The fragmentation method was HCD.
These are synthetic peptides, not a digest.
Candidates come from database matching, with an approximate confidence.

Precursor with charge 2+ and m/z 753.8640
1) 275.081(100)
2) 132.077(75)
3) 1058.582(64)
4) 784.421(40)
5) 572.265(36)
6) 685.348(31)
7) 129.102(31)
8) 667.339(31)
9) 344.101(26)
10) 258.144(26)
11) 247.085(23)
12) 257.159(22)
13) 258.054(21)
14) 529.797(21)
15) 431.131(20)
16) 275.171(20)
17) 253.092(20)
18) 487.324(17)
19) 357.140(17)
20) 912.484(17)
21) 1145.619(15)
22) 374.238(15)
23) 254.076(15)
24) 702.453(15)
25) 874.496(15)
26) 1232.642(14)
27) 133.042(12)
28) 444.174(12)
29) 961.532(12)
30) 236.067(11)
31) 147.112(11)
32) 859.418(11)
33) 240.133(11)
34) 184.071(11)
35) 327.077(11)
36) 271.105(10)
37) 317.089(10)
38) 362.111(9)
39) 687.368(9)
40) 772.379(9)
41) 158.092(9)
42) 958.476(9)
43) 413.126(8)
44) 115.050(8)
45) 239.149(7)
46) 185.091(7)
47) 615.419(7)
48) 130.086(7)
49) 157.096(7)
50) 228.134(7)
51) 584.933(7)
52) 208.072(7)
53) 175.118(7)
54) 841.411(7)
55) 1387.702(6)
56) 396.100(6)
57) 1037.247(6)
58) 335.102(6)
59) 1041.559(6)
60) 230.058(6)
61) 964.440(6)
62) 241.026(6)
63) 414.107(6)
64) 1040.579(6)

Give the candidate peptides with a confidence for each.
  NC[Carbamidomethyl]SSPSGDSKLVQK | 0.99

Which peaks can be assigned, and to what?
275.08 = b2; 1058.58 = y10; 572.27 = internal PSGDSK; 129.10 = y1-H2O; 344.10 = b3-H2O; 258.14 = y2-NH3; 247.09 = a2; 257.16 = y2-H2O; 258.05 = b2-NH3; 529.80 = y10++; 431.13 = b4-H2O; 275.17 = y2; 487.32 = y4; 357.14 = internal PSGD; 1145.62 = y11; 374.24 = y3; 702.45 = y6; 874.50 = y8; 1232.64 = y12; 133.04 = imm. C(cam); 444.17 = internal PSGDS; 961.53 = y9; 147.11 = y1; 317.09 = internal C[Carbamidomethyl]SS-H2O; 362.11 = b3; 185.09 = internal SP; 615.42 = y5; 130.09 = y1-NH3; 157.10 = internal SP-CO; 228.13 = internal VQ; 335.10 = internal C[Carbamidomethyl]SS; 1041.56 = y10-NH3; 1040.58 = y10-H2O

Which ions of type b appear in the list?
b2 and b3.